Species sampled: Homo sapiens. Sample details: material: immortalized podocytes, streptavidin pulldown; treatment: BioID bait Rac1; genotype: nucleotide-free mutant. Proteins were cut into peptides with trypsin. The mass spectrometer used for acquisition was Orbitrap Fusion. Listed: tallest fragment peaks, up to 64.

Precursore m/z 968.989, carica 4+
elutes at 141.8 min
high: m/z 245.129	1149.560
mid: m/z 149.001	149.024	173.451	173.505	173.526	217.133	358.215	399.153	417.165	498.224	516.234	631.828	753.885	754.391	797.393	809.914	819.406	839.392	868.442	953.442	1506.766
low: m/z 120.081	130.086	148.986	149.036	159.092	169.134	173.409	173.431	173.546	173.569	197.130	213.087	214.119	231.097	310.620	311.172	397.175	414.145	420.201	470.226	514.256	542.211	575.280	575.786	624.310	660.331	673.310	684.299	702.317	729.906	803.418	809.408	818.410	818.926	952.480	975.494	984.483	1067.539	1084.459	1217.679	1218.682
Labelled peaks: 839.39 = y7, 420.20 = y7²⁺, 953.44 = y8 +N, 1149.56 = y10 +PV, 575.28 = y10²⁺, 631.83 = y11²⁺ +L, 1506.77 = y13 +PF, 753.89 = y13²⁺, 803.42 = y14²⁺ +V, 231.10 = b2 +ET, 417.17 = b4 +DA, 516.23 = b5 +V, 702.32 = b6 +W, 819.41 = b15²⁺, 213.09 = b2-H2O, 399.15 = b4-H2O, 498.22 = b5-H2O, 684.30 = b6-H2O, 797.39 = b7-H2O, 169.13 = internal VP-CO, 197.13 = internal VP, 214.12 = internal VN, 217.13 = internal PF-CO, 245.13 = internal PF, 311.17 = internal PVN, 358.22 = internal PFL, 120.08 = immonium F, 159.09 = immonium W, 575.79 = y10²⁺ M+1, 754.39 = y13²⁺ M+1
Suggested sequence: ETDAVWLATQNHSALVTETTVVPFLPVNPEYSSTR (90%)
Modified residues: none | Calculated mass: 3871.9268 Da | Intensity explained: 63% | Protein's organism: Homo sapiens